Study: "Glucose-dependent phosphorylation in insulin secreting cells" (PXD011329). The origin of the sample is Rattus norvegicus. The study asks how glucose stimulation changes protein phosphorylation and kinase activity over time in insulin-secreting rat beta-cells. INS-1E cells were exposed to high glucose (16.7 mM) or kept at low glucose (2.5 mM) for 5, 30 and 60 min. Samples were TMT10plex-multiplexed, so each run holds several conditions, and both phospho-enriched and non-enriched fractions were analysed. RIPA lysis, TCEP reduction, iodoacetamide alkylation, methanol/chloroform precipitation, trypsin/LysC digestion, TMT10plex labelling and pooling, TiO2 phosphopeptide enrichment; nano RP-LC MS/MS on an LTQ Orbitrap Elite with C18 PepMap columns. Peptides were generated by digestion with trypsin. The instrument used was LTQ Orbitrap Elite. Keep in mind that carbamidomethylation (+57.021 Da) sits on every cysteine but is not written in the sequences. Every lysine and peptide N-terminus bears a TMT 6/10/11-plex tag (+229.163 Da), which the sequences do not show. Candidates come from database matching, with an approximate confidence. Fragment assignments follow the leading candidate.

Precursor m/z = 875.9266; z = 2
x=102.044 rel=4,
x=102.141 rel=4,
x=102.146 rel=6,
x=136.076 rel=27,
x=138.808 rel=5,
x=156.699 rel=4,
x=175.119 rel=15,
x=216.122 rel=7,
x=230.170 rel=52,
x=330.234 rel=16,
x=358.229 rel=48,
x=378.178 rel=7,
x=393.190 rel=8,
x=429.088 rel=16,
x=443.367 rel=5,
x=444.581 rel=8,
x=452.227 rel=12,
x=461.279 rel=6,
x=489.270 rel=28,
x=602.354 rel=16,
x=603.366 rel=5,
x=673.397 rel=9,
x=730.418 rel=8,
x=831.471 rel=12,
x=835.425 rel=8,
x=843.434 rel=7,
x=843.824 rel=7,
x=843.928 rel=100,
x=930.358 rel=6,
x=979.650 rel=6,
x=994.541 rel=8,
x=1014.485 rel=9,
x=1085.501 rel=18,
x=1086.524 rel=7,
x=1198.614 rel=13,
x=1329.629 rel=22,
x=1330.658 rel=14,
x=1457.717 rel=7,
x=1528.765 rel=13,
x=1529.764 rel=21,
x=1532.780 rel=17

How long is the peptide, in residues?
Residues: 13.

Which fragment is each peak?
175.119 [y1 +R], 358.229 [b1 +Q], 489.270 [b2 +M], 602.354 [b3 +I], 673.397 [b4 +A], 730.418 [b5 +G], 831.471 [b6 +T], 994.541 [b7 +Y], 378.178 [y3-NH3], 1085.501 [y10-CH4SO], 1329.629 [y12-CH4SO], 330.234 [a1], 461.279 [a2], 843.928 [precursor-CH4SO^2+], 136.076 [imm. Y], 230.170 [tag ion]

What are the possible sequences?
QMIAGTYQSM[Oxidation]YGR
Confidence in the match: 0.99

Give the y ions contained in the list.
y1.

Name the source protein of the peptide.
Annexin A10 (Anxa10, A0ABK0L9T9), residues 58 to 70 (not unique: other genes encoding it, 1).

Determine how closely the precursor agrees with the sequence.
Error +0.3 ppm vs. calculated m/z 875.9263.